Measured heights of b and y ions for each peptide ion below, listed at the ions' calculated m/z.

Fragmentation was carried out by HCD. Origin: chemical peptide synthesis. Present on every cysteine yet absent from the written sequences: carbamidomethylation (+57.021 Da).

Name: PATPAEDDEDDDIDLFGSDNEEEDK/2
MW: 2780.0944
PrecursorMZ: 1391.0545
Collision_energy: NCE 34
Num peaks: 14
169.0972 99 b2
262.1397 28 y2
270.1448 77 b3
391.1823 34 y3
520.2249 71 y4
649.2675 16 y5
763.3104 55 y6
878.3374 24 y7
965.3694 36 y8
1022.3909 100 y9
1169.4594 59 y10
1282.5433 38 y11
1397.5703 33 y12
1510.6544 23 y13

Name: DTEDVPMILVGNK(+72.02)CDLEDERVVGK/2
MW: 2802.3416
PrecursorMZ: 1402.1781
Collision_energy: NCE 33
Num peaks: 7
217.0819 50 b2
461.1514 100 b4
558.3722 24 y5
560.2198 35 b5
687.4148 88 y6
1044.5684 28 y9
1690.8065 18 y14

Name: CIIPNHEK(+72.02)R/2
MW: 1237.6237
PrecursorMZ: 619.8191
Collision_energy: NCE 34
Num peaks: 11
175.1190 8 y1
321.1719 2 y4²⁺
375.2350 7 y2
378.1934 2 y5²⁺
426.7198 20 y6²⁺
483.2618 7 y7²⁺
504.2776 4 y3
641.3365 6 y4
755.3795 6 y5
852.4323 100 y6
965.5163 17 y7